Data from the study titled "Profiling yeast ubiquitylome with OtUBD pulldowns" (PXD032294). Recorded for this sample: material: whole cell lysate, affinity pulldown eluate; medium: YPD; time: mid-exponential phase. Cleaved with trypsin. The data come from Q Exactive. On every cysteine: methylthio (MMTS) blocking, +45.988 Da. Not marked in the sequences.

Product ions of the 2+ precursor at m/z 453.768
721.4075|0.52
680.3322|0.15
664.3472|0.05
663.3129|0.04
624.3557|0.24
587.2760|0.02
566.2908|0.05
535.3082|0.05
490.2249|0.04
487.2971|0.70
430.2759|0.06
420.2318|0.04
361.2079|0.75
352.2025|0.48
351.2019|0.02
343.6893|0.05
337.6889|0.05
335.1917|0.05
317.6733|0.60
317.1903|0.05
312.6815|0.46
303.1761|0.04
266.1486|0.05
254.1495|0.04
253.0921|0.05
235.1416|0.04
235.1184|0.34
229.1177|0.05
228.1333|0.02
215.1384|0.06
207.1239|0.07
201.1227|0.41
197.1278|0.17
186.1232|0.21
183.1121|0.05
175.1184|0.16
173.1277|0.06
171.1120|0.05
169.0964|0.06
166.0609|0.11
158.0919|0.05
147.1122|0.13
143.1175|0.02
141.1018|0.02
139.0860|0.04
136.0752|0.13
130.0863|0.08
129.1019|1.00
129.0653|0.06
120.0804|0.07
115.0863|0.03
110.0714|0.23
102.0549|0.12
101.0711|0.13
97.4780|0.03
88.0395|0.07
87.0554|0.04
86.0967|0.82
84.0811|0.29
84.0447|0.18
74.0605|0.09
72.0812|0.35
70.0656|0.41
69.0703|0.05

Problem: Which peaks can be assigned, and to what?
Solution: 175.1184 -> y1 +R; 317.1903 -> y3 +AA; 430.2759 -> y4 +L; 487.2971 -> y5 +G; 624.3557 -> y6 +H; 312.6815 -> y6++; 721.4075 -> y7 +P; 361.2079 -> y7++; 186.1232 -> b2 +GK; 420.2318 -> b4 +PH; 158.0919 -> y1-NH3; 169.0964 -> b2-NH3; 266.1486 -> b3-NH3; 143.1175 -> internal GL-CO; 171.1120 -> internal GL; 207.1239 -> internal PH-CO; 235.1184 -> internal PH; 70.0656 -> imm P; 84.0811 -> imm K-NH3; 86.0967 -> imm L/I; 110.0714 -> imm H

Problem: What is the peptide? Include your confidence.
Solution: GKPHGLAAR
Posterior probability: 99%
Also possible: n/a